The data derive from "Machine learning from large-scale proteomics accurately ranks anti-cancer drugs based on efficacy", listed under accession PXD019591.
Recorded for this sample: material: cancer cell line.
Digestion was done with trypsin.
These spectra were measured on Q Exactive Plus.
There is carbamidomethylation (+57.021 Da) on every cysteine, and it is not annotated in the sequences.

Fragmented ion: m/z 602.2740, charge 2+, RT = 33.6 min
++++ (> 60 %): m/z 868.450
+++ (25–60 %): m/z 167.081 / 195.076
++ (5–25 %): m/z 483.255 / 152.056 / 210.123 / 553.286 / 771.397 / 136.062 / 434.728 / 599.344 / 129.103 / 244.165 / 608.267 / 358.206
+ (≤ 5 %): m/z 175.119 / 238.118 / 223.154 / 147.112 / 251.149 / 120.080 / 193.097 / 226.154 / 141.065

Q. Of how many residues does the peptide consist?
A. Residue count: 11.

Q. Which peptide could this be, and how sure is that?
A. AS(+79.97)PPGDLQNPK 0.99

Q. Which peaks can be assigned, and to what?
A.
y(1)-H2O	129.103
b(2)-H3PO4	141.065
y(1)	147.112
y(2)-H2O	226.154
b(3)-H3PO4	238.118
y(2)	244.165
y(3)	358.206
y(8)++	434.728
y(9)++	483.255
prec-H3PO4++	553.286
y(5)	599.344
y(7)	771.397
y(8)	868.450

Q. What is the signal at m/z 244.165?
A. For m/z 244.165, the assignment is y(2): the last 2 residues (PK), charge 1+.

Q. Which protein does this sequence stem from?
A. DNA fragmentation factor subunit alpha (DFFA, O00273), residues 314 to 324.